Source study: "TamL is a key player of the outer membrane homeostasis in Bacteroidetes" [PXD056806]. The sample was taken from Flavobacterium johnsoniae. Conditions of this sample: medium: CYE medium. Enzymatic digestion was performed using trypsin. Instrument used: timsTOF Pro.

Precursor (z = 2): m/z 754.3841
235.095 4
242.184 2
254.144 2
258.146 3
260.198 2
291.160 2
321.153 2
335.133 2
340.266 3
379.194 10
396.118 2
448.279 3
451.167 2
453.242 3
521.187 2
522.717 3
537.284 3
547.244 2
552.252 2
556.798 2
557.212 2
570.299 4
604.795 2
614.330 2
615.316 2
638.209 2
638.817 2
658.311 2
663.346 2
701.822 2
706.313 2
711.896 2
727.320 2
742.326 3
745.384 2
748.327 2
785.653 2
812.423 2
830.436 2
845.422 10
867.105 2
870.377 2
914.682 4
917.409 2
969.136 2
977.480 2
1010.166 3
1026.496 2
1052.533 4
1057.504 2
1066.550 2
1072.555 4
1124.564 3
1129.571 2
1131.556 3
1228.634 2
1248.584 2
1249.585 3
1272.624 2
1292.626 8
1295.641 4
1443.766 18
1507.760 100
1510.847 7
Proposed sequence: SKYGNLFQM[Oxidation]YLK (prob. 99%)
PTMs: oxidation on M9; Formula: C70H106N16O19S; Monoisotopic mass: 1506.7541 Da; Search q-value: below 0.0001; Observed mass: 1506.754 Da
Ion assignments:
235.095 4 unassigned
242.184 2 y(2)-H2O
254.144 2 unassigned
258.146 3 unassigned
260.198 2 y(2)
291.160 2 unassigned
321.153 2 unassigned
335.133 2 unassigned
340.266 3 unassigned
379.194 10 b(3)
396.118 2 unassigned
448.279 3 unassigned
451.167 2 unassigned
453.242 3 unassigned
521.187 2 unassigned
522.717 3 unassigned
537.284 3 unassigned
547.244 2 unassigned
552.252 2 unassigned
556.798 2 unassigned
557.212 2 unassigned
570.299 4 y(4)
604.795 2 unassigned
614.330 2 unassigned
615.316 2 unassigned
638.209 2 unassigned
638.817 2 unassigned
658.311 2 unassigned
663.346 2 b(6)
701.822 2 unassigned
706.313 2 unassigned
711.896 2 unassigned
727.320 2 unassigned
742.326 3 unassigned
745.384 2 parent-H2O(2+)
748.327 2 unassigned
785.653 2 unassigned
812.423 2 unassigned
830.436 2 unassigned
845.422 10 y(6)
867.105 2 unassigned
870.377 2 unassigned
914.682 4 unassigned
917.409 2 unassigned
969.136 2 unassigned
977.480 2 unassigned
1010.166 3 unassigned
1026.496 2 unassigned
1052.533 4 unassigned
1057.504 2 unassigned
1066.550 2 unassigned
1072.555 4 y(8)
1124.564 3 unassigned
1129.571 2 y(9)
1131.556 3 unassigned
1228.634 2 y(10)-CH4SO
1248.584 2 b(10)
1249.585 3 b(10) iso1
1272.624 2 unassigned
1292.626 8 y(10)
1295.641 4 unassigned
1443.766 18 unassigned
1507.760 100 parent
1510.847 7 unassigned